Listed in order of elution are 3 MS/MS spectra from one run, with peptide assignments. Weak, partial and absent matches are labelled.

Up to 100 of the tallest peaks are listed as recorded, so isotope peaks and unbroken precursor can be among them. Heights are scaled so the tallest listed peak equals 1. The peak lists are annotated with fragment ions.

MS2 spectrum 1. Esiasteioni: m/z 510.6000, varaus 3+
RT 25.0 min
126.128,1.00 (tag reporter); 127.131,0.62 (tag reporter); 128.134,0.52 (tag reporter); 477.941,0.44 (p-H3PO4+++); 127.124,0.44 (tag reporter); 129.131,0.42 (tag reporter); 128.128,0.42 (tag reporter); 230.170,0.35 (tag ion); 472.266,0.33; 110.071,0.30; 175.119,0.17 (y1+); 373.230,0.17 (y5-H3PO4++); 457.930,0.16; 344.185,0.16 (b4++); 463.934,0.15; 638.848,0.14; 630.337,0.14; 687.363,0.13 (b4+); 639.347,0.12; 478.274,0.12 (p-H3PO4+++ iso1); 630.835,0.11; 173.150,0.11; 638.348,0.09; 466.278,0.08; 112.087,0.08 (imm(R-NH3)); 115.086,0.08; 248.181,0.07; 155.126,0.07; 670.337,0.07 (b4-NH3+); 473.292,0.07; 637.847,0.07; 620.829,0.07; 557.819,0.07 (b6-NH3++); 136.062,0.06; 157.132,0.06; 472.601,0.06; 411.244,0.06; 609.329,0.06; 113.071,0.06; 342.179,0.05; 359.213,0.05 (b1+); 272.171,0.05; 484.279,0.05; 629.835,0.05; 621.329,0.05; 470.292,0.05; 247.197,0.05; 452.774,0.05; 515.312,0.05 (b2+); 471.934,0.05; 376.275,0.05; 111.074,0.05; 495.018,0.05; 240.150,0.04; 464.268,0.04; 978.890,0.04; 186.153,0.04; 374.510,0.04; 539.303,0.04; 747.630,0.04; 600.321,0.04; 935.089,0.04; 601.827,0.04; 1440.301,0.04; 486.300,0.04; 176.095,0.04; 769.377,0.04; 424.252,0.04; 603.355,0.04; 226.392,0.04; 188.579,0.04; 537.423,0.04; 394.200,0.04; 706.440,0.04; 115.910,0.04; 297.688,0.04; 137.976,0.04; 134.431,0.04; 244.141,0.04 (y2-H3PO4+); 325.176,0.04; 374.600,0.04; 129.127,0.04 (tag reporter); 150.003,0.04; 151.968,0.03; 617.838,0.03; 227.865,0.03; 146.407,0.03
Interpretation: (tmt)-ERGDSK(tmt)GS(ph)R
ID confidence: outside chance, 25%
Alternatives: (tmt)-ERGDS(ph)K(tmt)GSR, outside chance, 10%
The doubt is over which residue is modified.

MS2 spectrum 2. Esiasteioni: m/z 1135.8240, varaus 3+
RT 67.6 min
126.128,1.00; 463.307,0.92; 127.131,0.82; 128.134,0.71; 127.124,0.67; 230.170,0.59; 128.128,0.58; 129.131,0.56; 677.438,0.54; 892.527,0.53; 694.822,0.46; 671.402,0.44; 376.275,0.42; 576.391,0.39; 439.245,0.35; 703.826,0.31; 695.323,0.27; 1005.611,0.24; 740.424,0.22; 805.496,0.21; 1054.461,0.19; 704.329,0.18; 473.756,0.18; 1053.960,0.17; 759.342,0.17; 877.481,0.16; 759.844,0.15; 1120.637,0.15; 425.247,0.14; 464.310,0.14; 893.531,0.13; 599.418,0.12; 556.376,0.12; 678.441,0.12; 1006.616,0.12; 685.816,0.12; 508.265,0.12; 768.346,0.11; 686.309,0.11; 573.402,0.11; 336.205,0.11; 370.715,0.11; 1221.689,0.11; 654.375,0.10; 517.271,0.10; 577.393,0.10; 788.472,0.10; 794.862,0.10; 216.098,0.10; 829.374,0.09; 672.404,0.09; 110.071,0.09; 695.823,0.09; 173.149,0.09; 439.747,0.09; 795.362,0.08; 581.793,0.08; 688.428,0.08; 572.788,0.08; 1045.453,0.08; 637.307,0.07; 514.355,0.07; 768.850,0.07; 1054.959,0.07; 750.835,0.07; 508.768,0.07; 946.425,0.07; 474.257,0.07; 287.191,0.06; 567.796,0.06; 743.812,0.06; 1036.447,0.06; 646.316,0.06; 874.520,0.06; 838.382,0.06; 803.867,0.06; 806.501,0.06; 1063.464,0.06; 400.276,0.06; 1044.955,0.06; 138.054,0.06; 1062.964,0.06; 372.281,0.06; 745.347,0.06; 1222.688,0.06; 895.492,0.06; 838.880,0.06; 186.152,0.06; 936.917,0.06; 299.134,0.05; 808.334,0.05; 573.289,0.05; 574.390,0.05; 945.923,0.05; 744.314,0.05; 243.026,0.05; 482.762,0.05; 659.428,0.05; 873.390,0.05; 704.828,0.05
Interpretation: no reliable match

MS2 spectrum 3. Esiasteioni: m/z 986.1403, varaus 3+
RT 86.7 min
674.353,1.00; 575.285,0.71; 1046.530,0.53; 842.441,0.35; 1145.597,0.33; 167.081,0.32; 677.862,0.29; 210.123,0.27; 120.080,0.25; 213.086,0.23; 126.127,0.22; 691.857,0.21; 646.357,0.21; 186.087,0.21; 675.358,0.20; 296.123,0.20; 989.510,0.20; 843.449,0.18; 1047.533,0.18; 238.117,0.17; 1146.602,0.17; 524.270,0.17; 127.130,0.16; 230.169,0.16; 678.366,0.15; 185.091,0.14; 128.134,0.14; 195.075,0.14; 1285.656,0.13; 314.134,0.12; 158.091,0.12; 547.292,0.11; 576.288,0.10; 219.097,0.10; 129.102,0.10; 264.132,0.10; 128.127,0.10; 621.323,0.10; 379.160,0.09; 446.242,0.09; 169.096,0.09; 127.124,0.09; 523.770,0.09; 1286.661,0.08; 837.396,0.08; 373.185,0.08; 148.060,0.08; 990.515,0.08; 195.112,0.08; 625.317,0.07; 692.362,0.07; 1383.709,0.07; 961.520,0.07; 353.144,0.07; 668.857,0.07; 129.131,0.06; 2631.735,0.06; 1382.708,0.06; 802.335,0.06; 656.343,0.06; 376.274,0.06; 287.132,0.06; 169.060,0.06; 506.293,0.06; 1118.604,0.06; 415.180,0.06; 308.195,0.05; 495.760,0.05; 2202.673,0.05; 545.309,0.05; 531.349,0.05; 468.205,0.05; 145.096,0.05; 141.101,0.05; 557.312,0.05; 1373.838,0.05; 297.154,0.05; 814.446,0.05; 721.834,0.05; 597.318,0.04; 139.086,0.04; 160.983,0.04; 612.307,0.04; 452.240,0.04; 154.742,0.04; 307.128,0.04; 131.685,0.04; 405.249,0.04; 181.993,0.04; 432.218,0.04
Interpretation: no confident match

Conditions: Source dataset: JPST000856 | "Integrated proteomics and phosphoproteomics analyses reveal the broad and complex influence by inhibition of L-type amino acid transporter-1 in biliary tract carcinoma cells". Sample species: Homo sapiens. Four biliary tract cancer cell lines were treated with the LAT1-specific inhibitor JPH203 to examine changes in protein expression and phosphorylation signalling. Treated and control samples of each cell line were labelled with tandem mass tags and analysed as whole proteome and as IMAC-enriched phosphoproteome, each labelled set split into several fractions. Cleavage enzyme: trypsin. What were the spectra measured on? Q Exactive.